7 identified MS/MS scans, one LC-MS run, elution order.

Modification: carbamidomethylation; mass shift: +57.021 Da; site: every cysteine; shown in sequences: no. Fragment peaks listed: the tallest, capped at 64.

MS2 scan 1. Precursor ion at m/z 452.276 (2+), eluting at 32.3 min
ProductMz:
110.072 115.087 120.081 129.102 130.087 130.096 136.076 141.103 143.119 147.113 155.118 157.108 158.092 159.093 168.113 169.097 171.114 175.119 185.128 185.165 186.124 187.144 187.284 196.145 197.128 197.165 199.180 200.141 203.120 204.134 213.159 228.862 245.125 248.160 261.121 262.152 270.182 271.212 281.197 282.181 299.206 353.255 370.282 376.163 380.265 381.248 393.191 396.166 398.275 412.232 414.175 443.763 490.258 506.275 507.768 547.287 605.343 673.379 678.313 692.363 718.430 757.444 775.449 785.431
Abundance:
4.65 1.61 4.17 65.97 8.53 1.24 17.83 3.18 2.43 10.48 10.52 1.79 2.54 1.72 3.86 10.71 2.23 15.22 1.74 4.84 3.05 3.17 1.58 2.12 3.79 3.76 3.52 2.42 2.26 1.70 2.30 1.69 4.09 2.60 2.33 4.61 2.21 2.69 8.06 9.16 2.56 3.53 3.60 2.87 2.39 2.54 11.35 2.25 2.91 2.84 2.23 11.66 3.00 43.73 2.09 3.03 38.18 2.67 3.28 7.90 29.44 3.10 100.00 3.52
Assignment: KGLVLMSR [0.99]
Formula: C39H74N12O10S; Intensity explained: 63%; Precursor neutral mass: 902.537 Da
Assignments:
* 775.449 = y7
* 506.275 = y4
* 605.343 = y5
* 718.430 = y6
* 175.119 = y1
* 443.763 = precursor-NH3++
* 393.191 = y3
* 169.097 = b2-NH3
* 282.181 = b3-NH3
* 281.197 = b3-H2O
* 185.165 = internal LV-CO
* 262.152 = y2
* 245.125 = y2-NH3
* 168.113 = b2-H2O
* 370.282 = a4
* 757.444 = y7-H2O
* 186.124 = b2
* 398.275 = b4
* 376.163 = y3-NH3
* 271.212 = a3
* 299.206 = b3
* 158.092 = y1-NH3
* 381.248 = b4-NH3
* 143.119 = internal GL-CO
* 380.265 = b4-H2O
* 213.159 = internal LV
* 171.114 = internal GL
* 270.182 = internal GLV
* 157.108 = y1-H2O

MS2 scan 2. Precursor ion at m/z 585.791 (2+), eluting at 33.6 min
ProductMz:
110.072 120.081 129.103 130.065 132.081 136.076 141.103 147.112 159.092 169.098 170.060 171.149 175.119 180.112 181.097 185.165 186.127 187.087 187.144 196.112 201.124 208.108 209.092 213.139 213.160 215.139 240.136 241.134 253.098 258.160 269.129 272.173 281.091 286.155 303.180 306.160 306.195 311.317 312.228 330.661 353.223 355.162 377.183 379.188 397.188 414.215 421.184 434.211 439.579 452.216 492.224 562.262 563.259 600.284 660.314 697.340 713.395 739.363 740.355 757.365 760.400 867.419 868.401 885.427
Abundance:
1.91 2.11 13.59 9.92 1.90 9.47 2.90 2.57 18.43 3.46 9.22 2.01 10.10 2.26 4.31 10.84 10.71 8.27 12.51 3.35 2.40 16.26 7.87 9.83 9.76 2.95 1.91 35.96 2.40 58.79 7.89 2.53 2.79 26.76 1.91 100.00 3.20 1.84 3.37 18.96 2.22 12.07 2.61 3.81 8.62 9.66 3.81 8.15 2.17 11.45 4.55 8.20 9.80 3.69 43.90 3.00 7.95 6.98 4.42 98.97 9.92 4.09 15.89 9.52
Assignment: WVQPPAADMR [0.99]
Formula: C52H79N15O14S; Intensity explained: 65%; Precursor neutral mass: 1169.567 Da
Assignments:
* 306.160 = y2
* 757.365 = y7
* 258.160 = a2
* 660.314 = y6
* 286.155 = b2
* 330.661 = y6++
* 159.092 = immonium W
* 868.401 = y8-NH3
* 355.162 = internal PAAD
* 452.216 = internal PPAAD
* 175.119 = y1
* 563.259 = y5
* 414.215 = b3
* 885.427 = y8
* 397.188 = b3-NH3
* 434.211 = y8-H2O++
* 739.363 = y7-H2O
* 492.224 = y4
* 867.419 = y8-H2O
* 379.188 = y7++
* 421.184 = y3
* 169.098 = internal PA
* 141.103 = internal PA-CO
* 240.136 = internal PAA

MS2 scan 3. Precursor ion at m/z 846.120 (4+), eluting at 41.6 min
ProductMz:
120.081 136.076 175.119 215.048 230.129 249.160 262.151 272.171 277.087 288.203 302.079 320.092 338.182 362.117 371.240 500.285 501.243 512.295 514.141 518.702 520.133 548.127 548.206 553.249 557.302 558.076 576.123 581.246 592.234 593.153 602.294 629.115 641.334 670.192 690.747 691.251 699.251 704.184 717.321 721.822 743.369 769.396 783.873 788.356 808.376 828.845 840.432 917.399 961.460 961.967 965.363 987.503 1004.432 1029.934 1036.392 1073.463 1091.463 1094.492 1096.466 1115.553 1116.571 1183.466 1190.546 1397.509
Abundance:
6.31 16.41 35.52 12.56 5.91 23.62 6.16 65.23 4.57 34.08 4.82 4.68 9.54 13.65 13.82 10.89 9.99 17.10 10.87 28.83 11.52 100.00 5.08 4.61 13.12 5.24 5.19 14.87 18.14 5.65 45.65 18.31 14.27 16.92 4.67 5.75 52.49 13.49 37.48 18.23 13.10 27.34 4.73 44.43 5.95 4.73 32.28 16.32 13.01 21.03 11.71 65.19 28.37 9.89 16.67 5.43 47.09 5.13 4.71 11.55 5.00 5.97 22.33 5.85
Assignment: [Acetyl]-HFPFHTCDLRIDGDCFMVSSEADTYYR [0.90]
Formula: C148H209N39O47S3; Intensity explained: 26%; Precursor neutral mass: 3380.451 Da
Assignments:
* 1091.463 = y9
* 602.294 = y4
* 788.356 = y6
* 717.321 = y5
* 175.119 = y1
* 1004.432 = y8
* 136.076 = immonium Y
* 917.399 = y7
* 501.243 = y3
* 338.182 = y2
* 120.081 = immonium F
* 1073.463 = y9-H2O
* 1096.466 = b17++

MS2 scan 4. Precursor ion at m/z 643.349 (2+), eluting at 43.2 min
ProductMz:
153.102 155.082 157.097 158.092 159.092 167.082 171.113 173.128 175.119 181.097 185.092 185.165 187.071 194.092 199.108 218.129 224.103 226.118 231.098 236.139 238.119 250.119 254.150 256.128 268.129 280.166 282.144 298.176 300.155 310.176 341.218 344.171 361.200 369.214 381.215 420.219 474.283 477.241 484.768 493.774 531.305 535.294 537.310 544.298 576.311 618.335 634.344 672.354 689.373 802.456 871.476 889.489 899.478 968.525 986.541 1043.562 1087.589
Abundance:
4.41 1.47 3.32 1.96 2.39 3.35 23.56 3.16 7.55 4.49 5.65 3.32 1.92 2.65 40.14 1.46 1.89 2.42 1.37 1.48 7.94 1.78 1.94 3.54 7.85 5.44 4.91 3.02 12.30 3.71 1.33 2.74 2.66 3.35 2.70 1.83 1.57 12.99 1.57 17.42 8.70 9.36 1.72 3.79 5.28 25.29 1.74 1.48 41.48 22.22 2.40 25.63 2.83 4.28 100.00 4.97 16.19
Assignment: TPTPSLASGLWR [0.99]
Formula: C58H92N16O17; Intensity explained: 82%; Precursor neutral mass: 1284.683 Da
Assignments:
* 986.541 = y9
* 689.373 = y6
* 199.108 = b2
* 889.489 = y8
* 618.335 = y5
* 171.113 = a2
* 802.456 = y7
* 493.774 = y9++
* 1087.589 = y10
* 300.155 = b3
* 535.294 = y10-H2O++
* 531.305 = y4
* 175.119 = y1
* 185.092 = internal PS
* 280.166 = internal PSL-H2O
* 282.144 = b3-H2O
* 181.097 = b2-H2O
* 968.525 = y9-H2O
* 544.298 = y10++
* 369.214 = internal PSLA
* 167.082 = internal PS-H2O
* 157.097 = internal PS-CO
* 298.176 = internal PSL
* 344.171 = y2-NH3
* 361.200 = y2
* 871.476 = y8-H2O
* 159.092 = immonium W
* 158.092 = y1-NH3
* 634.344 = precursor-H2O++
* 484.768 = y9-H2O++
* 474.283 = y3

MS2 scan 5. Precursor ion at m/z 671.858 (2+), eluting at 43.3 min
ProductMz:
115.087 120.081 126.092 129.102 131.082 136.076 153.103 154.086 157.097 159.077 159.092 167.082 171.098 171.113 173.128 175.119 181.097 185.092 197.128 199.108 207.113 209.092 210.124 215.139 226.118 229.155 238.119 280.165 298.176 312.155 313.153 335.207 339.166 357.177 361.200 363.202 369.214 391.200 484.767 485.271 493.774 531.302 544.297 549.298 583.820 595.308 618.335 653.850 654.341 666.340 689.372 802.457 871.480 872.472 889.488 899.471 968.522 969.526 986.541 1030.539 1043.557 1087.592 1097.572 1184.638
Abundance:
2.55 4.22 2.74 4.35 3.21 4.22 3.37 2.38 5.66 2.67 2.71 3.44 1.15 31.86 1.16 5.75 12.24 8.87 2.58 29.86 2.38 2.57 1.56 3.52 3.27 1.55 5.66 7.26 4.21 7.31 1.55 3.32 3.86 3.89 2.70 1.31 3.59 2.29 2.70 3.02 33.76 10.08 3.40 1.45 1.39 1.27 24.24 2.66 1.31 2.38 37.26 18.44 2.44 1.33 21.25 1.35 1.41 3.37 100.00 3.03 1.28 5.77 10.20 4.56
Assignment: GTPTPSLASGLWR [0.99]
Formula: C60H95N17O18; Intensity explained: 82%; Precursor neutral mass: 1341.701 Da
Assignments:
* 986.541 = y9
* 689.372 = y6
* 493.774 = y9++
* 171.113 = internal GL
* 199.108 = internal TP
* 618.335 = y5
* 889.488 = y8
* 802.457 = y7
* 181.097 = internal TP-H2O
* 531.302 = y4
* 185.092 = internal PS
* 280.165 = internal PSL-H2O
* 1087.592 = y10
* 175.119 = y1
* 157.097 = internal PS-CO
* 238.119 = b3-H2O
* 1184.638 = y11
* 298.176 = internal PSL
* 357.177 = b4
* 339.166 = b4-H2O
* 369.214 = internal PSLA
* 167.082 = internal PS-H2O
* 544.297 = y10++
* 131.082 = a2
* 485.271 = y9-H2O++ M+1
* 159.092 = immonium W
* 361.200 = y2
* 484.767 = y9-H2O++
* 159.077 = b2
* 871.480 = y8-H2O
* 968.522 = y9-H2O
* 583.820 = y11-H2O++
* 654.341 = b7

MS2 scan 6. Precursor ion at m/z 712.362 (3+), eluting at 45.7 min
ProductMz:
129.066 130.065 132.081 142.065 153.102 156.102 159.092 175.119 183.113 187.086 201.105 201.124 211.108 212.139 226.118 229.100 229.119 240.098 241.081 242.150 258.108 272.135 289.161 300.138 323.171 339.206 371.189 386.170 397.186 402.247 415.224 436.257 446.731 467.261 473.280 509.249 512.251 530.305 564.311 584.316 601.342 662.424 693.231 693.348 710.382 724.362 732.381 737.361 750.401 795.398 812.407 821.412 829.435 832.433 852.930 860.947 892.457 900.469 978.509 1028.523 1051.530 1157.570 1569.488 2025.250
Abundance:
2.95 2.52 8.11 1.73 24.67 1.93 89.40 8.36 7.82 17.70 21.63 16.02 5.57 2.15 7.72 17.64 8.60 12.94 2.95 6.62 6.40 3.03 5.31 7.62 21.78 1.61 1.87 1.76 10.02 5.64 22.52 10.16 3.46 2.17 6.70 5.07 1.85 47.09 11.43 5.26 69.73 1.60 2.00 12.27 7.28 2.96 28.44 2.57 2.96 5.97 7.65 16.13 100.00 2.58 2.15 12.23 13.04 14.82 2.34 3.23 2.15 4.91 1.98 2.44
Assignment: EVWPPQLQEQAPMAGALNR [0.99]
Formula: C94H147N27O28S; Intensity explained: 81%; Precursor neutral mass: 2134.064 Da
Assignments:
* 829.435 = y8
* 159.092 = immonium W
* 601.342 = y6
* 530.305 = y5
* 732.381 = y7
* 415.224 = y8++
* 323.171 = internal PPQ
* 201.105 = internal PM-CO
* 229.100 = internal PM
* 201.124 = a2
* 900.469 = y9
* 240.098 = internal QE-H2O
* 860.947 = y16++
* 564.311 = internal PPQLQ
* 436.257 = internal PPQL
* 397.186 = b3-H2O
* 229.119 = b2
* 175.119 = y1
* 226.118 = internal PQ
* 812.407 = y15++
* 300.138 = internal APM
* 473.280 = y4
* 242.150 = internal QL
* 258.108 = internal QE
* 402.247 = y3
* 211.108 = b2-H2O
* 289.161 = y2
* 584.316 = y6-NH3
* 509.249 = internal WPPQ
* 1157.570 = y11
* 1028.523 = y10
* 272.135 = y2-NH3
* 724.362 = internal PQLQEQ
* 129.066 = internal AG
* 832.433 = b7-H2O
* 737.361 = b6
* 978.509 = b8
* 467.261 = internal PQLQ
* 512.251 = b4
* 386.170 = internal QEQ
* 339.206 = internal PQL

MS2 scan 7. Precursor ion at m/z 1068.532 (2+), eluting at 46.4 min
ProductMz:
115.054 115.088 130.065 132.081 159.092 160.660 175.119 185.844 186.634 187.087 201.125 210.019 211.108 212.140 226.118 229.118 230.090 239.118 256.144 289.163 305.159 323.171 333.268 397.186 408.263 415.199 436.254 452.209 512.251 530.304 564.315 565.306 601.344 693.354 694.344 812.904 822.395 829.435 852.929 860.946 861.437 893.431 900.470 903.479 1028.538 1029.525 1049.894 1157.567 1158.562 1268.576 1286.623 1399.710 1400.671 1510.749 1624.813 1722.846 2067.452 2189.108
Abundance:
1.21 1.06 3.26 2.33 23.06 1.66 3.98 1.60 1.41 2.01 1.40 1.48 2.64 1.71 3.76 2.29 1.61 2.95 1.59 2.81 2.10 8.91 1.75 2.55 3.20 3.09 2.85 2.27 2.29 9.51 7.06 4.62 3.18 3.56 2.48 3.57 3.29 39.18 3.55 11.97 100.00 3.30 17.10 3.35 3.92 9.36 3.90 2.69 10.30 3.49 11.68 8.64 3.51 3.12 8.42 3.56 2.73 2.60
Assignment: EVWPPQLQEQ[Deamidated]APMAGALNR [0.90] / EVWPPQLQ[Deamidated]EQAPMAGALNR [0.05]
The doubt is over which residue is modified.
Formula: C94H146N26O29S; Intensity explained: 77%; Precursor neutral mass: 2135.049 Da
Assignments (best match):
* 861.437 = y16++
* 829.435 = y8
* 159.092 = immonium W
* 900.470 = y9
* 1286.623 = y12
* 1158.562 = y11
* 530.304 = y5
* 1029.525 = y10
* 323.171 = internal PPQ
* 1399.710 = y13
* 1624.813 = y15
* 564.315 = internal PPQLQ
* 175.119 = y1
* 226.118 = internal PQ
* 812.904 = y15++
* 693.354 = internal PPQLQE
* 852.929 = y16-NH3++
* 601.344 = y6
* 1510.749 = y14-NH3
* 415.199 = b3
* 436.254 = internal PPQL
* 289.163 = y2
* 211.108 = b2-H2O
* 397.186 = b3-H2O
* 512.251 = b4
* 229.118 = b2
* 201.125 = a2

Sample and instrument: Organism(s): Homo sapiens. The method of fragmentation was HCD.